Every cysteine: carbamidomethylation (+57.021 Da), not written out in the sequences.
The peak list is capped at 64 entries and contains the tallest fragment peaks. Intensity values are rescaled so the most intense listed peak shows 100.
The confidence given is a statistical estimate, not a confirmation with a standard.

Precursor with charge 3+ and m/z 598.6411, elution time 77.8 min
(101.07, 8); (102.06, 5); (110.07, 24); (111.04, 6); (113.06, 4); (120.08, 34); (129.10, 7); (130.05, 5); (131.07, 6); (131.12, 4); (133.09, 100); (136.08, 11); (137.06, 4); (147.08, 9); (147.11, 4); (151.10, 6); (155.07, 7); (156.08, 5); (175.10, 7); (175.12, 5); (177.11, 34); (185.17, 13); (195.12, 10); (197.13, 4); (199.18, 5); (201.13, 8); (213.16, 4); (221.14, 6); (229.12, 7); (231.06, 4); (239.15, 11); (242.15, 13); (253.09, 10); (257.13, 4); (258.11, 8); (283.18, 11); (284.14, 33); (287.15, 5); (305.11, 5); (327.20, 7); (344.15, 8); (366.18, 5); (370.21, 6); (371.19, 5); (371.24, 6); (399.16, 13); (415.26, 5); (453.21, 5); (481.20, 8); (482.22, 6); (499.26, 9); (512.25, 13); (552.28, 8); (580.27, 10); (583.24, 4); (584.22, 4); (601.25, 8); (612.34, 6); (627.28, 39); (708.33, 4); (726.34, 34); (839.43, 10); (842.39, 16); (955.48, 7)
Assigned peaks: 147.08 [y1 +Q], 284.14 [y2 +H], 399.16 [y3 +D], 512.25 [y4 +L], 627.28 [y5 +D], 726.34 [y6 +V], 839.43 [y7 +L], 242.15 [b2 +LQ], 370.21 [b3 +Q], 499.26 [b4 +E], 612.34 [b5 +L], 842.39 [b7 +DD], 955.48 [b8 +L], 130.05 [y1-NH3], 708.33 [y6-H2O], 482.22 [b4-NH3], 344.15 [int(LDD)], 371.19 [int(QEL)], 481.20 [int(DLDH)], 101.07 [Imm-Q], 102.06 [Imm-E], 110.07 [Imm-H]
Top hit: LQQELDDLLVDLDHQ
Conf.: confident
Mods: none | Explained intensity: 40% | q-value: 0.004 | From protein: Myosin-9 (MYH9, P35579) | Observed mass: 1792.901 Da | Peptide ends: one end was not made by the enzyme

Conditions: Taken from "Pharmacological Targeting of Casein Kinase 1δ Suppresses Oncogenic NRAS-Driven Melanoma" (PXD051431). The origin of the sample is Homo sapiens. The study asks how oncogenic NRAS Q61 mutants are stabilised in melanoma and identifies CK1δ and the deubiquitinase USP46 as regulators. Tandem affinity purification coupled to mass spectrometry was used to find interactors of FLAG-S-tagged NRAS Q61R and USP46, compared with an empty vector control, in melanoma cells. Proteins were proteolysed with trypsin. Setup: Q Exactive, HCD.